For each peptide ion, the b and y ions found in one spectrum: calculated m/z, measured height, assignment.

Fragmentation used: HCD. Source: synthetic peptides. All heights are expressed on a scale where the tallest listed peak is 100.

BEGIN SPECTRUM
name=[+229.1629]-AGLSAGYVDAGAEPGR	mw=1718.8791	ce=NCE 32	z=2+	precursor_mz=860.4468
175.119/11 "y1"
301.207/20 "b1"
329.193/76 "y3"
358.229/15 "b2"
458.236/4 "y4"
471.313/26 "b3"
529.273/2 "y5"
558.345/20 "b4"
586.294/6 "y6"
629.382/14 "b5"
657.331/100 "y7"
686.403/14 "b6"
772.358/8 "y8"
849.467/19 "b7"
871.427/6 "y9"
948.535/10 "b8"
1034.490/4 "y10"
1063.562/58 "b9"
1091.512/14 "y11"
1134.599/6 "b10"
1162.549/10 "y12"
1191.621/6 "b11"
1249.581/20 "y13"
1262.658/9 "b12"
1362.665/4 "y14"
1391.700/27 "b13"
1419.686/16 "y15"
1545.775/3 "b15"
END SPECTRUM

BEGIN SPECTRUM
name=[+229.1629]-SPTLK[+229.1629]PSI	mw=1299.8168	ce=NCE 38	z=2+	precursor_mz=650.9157
219.134/3 "y2"
316.187/17 "y3"
317.202/93 "b1"
414.255/1 "b2"
492.818/12 "y7²⁺"
493.326/100 "b5²⁺"
515.303/13 "b3"
541.852/3 "b6²⁺"
585.368/19 "b7²⁺"
628.387/22 "b4"
673.445/25 "y4"
786.529/6 "y5"
887.576/4 "y6"
984.629/41 "y7"
985.645/21 "b5"
END SPECTRUM

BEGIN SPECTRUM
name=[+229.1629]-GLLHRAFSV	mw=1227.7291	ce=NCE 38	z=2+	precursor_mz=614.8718
205.118/21 "y2"
287.192/34 "b1"
325.713/29 "b4²⁺"
400.276/61 "b2"
403.764/74 "b5²⁺"
439.282/16 "b6²⁺"
512.816/39 "b7²⁺"
513.360/100 "b3"
556.332/55 "b8²⁺"
579.325/26 "y5"
650.419/47 "b4"
716.384/29 "y6"
829.468/32 "y7"
942.552/13 "y8"
END SPECTRUM

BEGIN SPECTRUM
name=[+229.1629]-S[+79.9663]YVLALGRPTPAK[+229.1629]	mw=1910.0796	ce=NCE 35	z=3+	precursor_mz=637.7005
272.686/31 "y3²⁺"
371.737/8 "y5²⁺"
376.276/100 "y1"
397.169/38 "b1"
447.313/10 "y2"
449.787/6 "y6²⁺"
478.298/15 "y7²⁺"
534.840/13 "y8²⁺"
544.366/98 "y3"
570.359/42 "y9²⁺"
585.318/54 "b8²⁺"
626.901/43 "y10²⁺"
645.413/12 "y4"
659.300/21 "b3"
676.435/33 "y11²⁺"
742.466/89 "y5"
757.966/53 "y12²⁺"
772.384/13 "b4"
843.422/16 "b5"
END SPECTRUM

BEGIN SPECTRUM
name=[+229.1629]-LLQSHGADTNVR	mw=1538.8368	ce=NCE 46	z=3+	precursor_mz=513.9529
175.119/64 "y1"
274.187/8 "y2"
343.254/100 "b1"
388.230/7 "y3"
404.748/3 "b5²⁺"
433.258/6 "b6²⁺"
435.215/5 "y8²⁺"
456.338/73 "b2"
489.278/55 "y4"
526.290/5 "b8²⁺"
584.397/63 "b3"
604.305/11 "y5"
671.429/28 "b4"
675.342/10 "y6"
732.363/48 "y7"
869.422/5 "y8"
956.454/3 "y9"
END SPECTRUM

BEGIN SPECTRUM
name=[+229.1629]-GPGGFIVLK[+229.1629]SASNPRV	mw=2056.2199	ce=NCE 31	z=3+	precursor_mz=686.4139
287.192/70 "b1"
371.240/52 "y3"
485.283/9 "y4"
498.287/18 "b4"
544.325/21 "y8²⁺"
572.315/12 "y5"
600.867/33 "y9²⁺"
643.352/15 "y6"
645.356/61 "b5"
650.401/42 "y10²⁺"
664.429/100 "b9²⁺"
706.943/12 "y11²⁺"
707.945/36 "b10²⁺"
730.384/55 "y7"
743.463/27 "b11²⁺"
758.440/48 "b6"
786.979/30 "b12²⁺"
837.499/6 "y14²⁺"
844.001/85 "b13²⁺"
857.508/27 "b7"
886.025/45 "y15²⁺"
892.527/12 "b14²⁺"
970.592/9 "b8"
1087.642/15 "y8"
1200.726/12 "y9"
END SPECTRUM

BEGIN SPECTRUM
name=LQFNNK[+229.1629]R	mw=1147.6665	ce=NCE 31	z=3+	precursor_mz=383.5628
175.119/14 "y1"
242.150/5 "b2"
266.692/1 "y2²⁺"
323.714/2 "y3²⁺"
380.735/10 "y4²⁺"
454.269/100 "y5²⁺"
518.298/66 "y6²⁺"
END SPECTRUM

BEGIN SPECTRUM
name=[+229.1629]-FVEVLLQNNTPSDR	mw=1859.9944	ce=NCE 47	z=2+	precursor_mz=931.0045
175.119/79 "y1"
290.146/6 "y2"
377.239/88 "b1"
474.231/27 "y4"
476.307/36 "b2"
575.278/5 "y5"
605.350/100 "b3"
689.321/3 "y6"
704.418/49 "b4"
803.364/3 "y7"
817.502/26 "b5"
930.586/5 "b6"
931.423/2 "y8"
1044.507/2 "y9"
1157.591/2 "y10"
1256.659/2 "y11"
END SPECTRUM

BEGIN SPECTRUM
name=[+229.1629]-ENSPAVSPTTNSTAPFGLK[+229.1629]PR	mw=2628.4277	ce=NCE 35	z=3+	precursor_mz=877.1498
175.119/5 "y1"
272.172/15 "y2"
315.218/1 "y3²⁺"
359.213/18 "b1"
400.271/2 "y5²⁺"
473.256/21 "b2"
522.332/34 "y7²⁺"
557.850/13 "y8²⁺"
560.288/51 "b3"
608.374/3 "y9²⁺"
629.430/5 "y3"
651.890/4 "y10²⁺"
657.341/4 "b4"
708.912/3 "y11²⁺"
728.378/92 "b5"
742.514/3 "y4"
759.435/4 "y12²⁺"
809.959/2 "y13²⁺"
827.446/80 "b6"
858.486/10 "y14²⁺"
902.002/5 "y15²⁺"
914.478/78 "b7"
946.604/10 "y6"
951.536/1 "y16²⁺"
1035.581/3 "y18²⁺"
1043.656/100 "y7"
1112.578/8 "b9"
1114.693/29 "y8"
1213.626/3 "b10"
1215.741/18 "y9"
1228.165/2 "b20²⁺"
1302.773/16 "y10"
1327.669/2 "b11"
1414.701/1 "b12"
1416.816/15 "y11"
1515.749/2 "b13"
1517.864/9 "y12"
1586.786/2 "b14"
1618.911/5 "y13"
1715.964/14 "y14"
1802.996/8 "y15"
1902.065/1 "y16"
END SPECTRUM

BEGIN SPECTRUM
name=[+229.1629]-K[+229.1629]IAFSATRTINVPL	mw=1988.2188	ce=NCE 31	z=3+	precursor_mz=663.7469
229.155/100 "y2"
294.218/6 "b1²⁺"
328.223/3 "y3"
350.760/8 "b2²⁺"
386.278/16 "b3²⁺"
459.812/7 "b4²⁺"
503.328/5 "b5²⁺"
538.847/3 "b6²⁺"
555.350/4 "y5"
589.371/2 "b7²⁺"
667.421/1 "b8²⁺"
774.487/2 "b10²⁺"
831.509/37 "b11²⁺"
881.043/41 "b12²⁺"
913.547/1 "y8"
984.584/1 "y9"
1071.616/3 "y10"
1218.684/3 "y11"
1289.721/1 "y12"
END SPECTRUM

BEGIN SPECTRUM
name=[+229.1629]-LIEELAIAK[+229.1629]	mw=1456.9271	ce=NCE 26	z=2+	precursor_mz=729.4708
343.254/87 "b1"
376.276/89 "y1"
447.313/100 "y2"
456.338/70 "b2"
560.397/66 "y3"
585.381/56 "b3"
631.434/84 "y4"
714.424/73 "b4"
744.518/57 "y5"
827.508/74 "b5"
873.561/51 "y6"
898.545/88 "b6"
1002.603/57 "y7"
1011.629/70 "b7"
1082.666/60 "b8"
1115.687/81 "y8"
END SPECTRUM